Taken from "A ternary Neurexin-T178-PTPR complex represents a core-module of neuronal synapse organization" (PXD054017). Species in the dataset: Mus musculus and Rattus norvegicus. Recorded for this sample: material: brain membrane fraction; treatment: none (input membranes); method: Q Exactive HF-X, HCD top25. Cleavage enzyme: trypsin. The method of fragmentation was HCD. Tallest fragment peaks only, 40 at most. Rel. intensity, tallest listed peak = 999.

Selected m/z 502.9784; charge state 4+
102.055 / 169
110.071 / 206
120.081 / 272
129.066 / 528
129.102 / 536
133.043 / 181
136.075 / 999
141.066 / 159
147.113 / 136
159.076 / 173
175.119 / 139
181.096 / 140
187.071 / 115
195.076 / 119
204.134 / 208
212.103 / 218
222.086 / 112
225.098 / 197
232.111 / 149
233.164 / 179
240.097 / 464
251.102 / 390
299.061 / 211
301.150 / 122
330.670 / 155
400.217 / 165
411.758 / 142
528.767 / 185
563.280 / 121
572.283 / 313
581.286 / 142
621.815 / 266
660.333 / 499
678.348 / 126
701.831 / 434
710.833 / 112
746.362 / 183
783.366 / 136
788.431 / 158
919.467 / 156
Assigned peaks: no assignments
Proposed sequence: no peptide assigned